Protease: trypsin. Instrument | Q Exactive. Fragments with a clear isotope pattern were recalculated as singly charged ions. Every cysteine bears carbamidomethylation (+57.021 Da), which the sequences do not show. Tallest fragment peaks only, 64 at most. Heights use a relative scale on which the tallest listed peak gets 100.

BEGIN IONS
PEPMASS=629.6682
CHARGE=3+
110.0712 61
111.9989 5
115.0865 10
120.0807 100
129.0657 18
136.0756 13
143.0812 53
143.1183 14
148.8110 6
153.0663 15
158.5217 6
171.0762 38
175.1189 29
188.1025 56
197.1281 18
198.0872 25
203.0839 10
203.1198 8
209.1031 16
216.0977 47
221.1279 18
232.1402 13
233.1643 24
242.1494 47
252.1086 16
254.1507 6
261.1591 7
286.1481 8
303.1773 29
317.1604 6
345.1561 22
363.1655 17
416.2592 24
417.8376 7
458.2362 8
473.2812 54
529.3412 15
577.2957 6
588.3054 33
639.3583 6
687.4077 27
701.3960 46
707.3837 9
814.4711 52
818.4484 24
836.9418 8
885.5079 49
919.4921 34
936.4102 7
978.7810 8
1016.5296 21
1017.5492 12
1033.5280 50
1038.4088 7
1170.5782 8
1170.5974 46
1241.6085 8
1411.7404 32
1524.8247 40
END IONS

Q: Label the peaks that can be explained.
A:
| m/z | ion |
|---|---|
| 120.0807 | imm F |
| 110.0712 | imm H |
| 188.1025 | a2 |
| 1033.5280 | y10 |
| 216.0977 | b2 |
| 242.1494 | GLA internal |
| 1170.5974 | y11 |
| 1524.8247 | y15 |
| 919.4921 | y9 |
| 1411.7404 | y14 |
| 303.1773 | y3 |
| 175.1189 | y1 |
| 687.4077 | y7 |
| 198.0872 | b2-H2O |
| 818.4484 | y8 |
| 416.2592 | y4 |
| 233.1643 | FI-CO internal |
| 345.1561 | b3-H2O |
| 1016.5296 | y10-NH3 |
| 129.0657 | AG internal |
| 363.1655 | b3 |
| 252.1086 | HN internal |
| 209.1031 | AH internal |
| 529.3412 | y5 |
| 232.1402 | y2 |
| 286.1481 | y3-NH3 |
| 458.2362 | b4-H2O |
| 261.1591 | FI internal |
| 577.2957 | y11-NH3++ |

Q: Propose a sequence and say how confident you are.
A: NTFIGLAHNTMGTLLAGR
Confidence in the match: near certain

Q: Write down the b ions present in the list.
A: b2 and b3.

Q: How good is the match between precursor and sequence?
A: The calculated value is m/z 629.6684, and the resulting error is -0.3 ppm.